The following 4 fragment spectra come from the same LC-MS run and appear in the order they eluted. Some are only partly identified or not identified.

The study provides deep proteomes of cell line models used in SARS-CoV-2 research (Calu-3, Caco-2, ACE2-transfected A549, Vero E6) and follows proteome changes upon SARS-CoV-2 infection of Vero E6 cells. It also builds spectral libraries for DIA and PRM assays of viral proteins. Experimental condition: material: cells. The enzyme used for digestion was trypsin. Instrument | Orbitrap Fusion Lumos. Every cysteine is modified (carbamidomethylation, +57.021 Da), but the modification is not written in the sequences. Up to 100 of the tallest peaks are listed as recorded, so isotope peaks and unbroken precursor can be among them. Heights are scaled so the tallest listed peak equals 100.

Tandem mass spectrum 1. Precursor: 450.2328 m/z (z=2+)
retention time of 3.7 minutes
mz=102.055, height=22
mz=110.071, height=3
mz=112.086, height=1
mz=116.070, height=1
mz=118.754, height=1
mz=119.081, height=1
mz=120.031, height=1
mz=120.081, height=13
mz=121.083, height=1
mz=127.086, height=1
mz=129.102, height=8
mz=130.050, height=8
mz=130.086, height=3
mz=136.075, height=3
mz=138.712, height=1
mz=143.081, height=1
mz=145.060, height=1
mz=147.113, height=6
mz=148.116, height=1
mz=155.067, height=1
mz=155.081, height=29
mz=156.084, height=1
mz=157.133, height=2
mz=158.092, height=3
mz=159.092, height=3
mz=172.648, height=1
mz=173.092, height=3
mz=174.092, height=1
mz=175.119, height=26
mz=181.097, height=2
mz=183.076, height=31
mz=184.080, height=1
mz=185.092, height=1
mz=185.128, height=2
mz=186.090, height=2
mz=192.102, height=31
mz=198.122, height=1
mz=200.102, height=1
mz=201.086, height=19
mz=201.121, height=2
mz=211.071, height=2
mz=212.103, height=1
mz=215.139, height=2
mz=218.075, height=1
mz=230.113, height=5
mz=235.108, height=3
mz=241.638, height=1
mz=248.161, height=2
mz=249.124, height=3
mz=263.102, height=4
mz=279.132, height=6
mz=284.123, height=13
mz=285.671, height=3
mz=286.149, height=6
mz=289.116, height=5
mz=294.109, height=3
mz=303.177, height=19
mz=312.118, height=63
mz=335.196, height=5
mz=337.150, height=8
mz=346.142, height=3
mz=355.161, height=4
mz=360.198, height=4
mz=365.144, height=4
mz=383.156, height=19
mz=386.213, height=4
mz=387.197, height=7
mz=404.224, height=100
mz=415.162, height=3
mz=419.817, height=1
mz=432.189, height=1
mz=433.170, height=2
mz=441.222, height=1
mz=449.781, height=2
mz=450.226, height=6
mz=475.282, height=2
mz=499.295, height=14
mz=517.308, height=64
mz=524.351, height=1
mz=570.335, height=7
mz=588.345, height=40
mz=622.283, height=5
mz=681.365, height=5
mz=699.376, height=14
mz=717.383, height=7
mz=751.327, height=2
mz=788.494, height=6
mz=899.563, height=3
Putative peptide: EAPGIEQR
Probability correct: 0.50
What each peak is:
mz,ion
175.119,y1
303.177,y2
699.376,y6
201.086,b2
355.161,b4
158.092,y1-NH3
286.149,y2-NH3
681.365,y6-H2O
183.076,b2-H2O
337.150,b4-H2O
102.055,a1
173.092,a2
441.222,p-H2O++
112.086,immonium R-NH3
184.080,b2-H2O iso1

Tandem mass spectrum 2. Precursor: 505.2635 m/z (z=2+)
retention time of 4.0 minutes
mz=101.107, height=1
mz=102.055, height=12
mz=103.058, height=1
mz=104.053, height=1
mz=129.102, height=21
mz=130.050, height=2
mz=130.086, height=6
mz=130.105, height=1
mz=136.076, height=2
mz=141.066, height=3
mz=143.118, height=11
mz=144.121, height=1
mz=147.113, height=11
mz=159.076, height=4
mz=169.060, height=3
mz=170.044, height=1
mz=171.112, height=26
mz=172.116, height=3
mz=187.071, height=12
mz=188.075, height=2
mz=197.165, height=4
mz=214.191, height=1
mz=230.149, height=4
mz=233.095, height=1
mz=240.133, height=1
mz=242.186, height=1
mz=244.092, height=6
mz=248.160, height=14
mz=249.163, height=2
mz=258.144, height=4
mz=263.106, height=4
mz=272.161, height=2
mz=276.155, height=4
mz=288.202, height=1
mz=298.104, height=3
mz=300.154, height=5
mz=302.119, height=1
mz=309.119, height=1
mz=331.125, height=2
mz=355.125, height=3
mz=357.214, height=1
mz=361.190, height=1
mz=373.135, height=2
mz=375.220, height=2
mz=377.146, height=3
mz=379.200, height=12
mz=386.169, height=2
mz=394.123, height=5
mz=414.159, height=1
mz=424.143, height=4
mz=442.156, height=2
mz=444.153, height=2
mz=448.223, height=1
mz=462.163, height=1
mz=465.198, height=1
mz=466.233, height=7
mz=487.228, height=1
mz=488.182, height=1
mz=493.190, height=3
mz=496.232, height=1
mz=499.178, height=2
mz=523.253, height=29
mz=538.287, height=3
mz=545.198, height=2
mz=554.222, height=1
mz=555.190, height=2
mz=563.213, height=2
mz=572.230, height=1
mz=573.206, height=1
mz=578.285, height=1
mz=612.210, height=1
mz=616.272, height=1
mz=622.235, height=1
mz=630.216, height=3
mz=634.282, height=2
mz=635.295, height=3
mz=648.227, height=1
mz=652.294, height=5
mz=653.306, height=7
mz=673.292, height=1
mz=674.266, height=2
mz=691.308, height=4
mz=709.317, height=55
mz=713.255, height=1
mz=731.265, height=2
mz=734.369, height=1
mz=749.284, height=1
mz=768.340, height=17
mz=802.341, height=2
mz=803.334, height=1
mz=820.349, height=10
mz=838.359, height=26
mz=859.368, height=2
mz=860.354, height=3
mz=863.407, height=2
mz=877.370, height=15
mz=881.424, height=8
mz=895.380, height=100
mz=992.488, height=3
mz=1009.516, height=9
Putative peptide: KLDFEETK
Probability correct: 0.75
What each peak is:
mz,ion
147.113,y1
248.160,y2
653.306,y5
768.340,y6
881.424,y7
242.186,b2
357.214,b3
863.407,b7
129.102,y1-H2O
130.086,y1-NH3
230.149,y2-H2O
101.107,a1
214.191,a2
1009.516,p
102.055,immonium E
103.058,immonium E iso1
130.105,y1-H2O iso1
249.163,y2 iso1

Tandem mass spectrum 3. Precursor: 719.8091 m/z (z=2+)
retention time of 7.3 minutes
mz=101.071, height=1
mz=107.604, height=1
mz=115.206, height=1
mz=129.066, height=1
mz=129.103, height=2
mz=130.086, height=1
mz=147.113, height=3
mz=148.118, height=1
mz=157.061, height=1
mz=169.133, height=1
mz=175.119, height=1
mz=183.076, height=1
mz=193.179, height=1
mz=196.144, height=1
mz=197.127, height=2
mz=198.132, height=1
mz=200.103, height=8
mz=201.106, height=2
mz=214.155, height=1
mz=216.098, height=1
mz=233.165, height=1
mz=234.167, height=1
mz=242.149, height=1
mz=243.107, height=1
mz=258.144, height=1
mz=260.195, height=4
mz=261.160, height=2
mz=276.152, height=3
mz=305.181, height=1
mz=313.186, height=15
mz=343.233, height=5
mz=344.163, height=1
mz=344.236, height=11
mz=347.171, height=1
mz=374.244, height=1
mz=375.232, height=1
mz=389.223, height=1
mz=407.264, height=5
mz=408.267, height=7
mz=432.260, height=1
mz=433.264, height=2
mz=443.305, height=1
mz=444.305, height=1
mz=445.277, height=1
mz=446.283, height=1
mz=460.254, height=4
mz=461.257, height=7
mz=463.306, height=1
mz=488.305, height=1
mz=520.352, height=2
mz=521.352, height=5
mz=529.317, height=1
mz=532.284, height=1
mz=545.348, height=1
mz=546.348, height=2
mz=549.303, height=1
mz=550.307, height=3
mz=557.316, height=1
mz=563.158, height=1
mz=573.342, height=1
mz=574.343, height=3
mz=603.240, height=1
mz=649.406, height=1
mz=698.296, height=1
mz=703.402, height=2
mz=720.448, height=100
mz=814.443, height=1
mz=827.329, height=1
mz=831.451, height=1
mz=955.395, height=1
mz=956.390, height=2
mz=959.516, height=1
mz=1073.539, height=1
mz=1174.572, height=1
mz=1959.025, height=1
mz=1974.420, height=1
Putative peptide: unidentified

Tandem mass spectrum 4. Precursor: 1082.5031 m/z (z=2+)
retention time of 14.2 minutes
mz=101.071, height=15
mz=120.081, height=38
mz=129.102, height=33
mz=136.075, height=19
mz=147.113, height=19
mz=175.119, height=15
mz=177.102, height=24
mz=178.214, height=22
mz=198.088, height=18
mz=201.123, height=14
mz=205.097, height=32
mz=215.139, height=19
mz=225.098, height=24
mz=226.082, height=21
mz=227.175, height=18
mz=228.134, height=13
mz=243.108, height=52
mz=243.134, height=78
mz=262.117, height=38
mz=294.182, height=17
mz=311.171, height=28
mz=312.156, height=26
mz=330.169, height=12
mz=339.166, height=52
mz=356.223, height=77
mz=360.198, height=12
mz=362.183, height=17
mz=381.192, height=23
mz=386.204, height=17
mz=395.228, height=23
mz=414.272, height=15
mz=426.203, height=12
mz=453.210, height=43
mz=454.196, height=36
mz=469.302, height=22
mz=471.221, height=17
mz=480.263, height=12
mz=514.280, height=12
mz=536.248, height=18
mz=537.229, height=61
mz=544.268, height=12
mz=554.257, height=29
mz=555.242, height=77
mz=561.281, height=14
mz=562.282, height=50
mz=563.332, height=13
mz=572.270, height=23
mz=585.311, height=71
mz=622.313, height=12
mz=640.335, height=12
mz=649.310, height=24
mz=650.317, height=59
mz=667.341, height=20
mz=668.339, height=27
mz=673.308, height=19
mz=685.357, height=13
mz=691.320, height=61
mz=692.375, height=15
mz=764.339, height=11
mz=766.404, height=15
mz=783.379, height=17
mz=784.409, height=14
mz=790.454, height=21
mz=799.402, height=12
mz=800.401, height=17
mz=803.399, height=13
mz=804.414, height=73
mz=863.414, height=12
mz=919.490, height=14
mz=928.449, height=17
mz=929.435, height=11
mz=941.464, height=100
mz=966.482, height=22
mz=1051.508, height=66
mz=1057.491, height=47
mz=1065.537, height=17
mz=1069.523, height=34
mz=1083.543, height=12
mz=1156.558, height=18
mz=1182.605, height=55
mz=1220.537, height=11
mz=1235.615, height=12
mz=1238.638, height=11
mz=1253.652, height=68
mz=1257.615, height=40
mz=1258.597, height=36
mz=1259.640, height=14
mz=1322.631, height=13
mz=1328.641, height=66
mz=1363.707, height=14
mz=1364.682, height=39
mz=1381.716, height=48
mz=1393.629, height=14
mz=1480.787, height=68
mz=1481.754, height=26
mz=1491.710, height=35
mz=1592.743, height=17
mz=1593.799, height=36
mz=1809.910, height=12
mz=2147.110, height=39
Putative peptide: no confident match